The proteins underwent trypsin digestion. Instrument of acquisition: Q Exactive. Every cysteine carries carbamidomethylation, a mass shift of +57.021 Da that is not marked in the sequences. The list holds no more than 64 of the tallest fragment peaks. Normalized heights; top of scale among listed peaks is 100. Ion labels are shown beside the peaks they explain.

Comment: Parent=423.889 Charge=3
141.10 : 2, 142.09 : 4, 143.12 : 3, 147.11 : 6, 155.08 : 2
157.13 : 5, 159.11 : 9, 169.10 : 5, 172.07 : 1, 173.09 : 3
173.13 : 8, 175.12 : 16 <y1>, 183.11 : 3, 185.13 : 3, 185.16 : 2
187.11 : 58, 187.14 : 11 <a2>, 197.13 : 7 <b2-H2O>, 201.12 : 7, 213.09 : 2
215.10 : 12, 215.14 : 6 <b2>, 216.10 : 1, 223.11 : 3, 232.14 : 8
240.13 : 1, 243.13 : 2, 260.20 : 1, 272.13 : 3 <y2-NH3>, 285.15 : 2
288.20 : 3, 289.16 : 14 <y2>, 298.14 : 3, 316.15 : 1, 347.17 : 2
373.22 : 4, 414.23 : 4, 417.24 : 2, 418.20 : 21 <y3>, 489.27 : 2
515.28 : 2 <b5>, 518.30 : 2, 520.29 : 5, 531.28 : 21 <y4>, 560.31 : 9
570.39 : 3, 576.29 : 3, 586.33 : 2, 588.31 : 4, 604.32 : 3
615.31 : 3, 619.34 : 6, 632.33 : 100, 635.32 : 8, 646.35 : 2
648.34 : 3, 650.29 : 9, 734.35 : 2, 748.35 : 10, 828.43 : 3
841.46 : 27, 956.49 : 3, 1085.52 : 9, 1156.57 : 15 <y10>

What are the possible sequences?
LTATQSHLENR (0.90)

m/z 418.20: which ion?
The ion at m/z 418.20 is y3, corresponding to the last 3 residues (ENR), charge 1+.

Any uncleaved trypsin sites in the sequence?
Zero missed sites.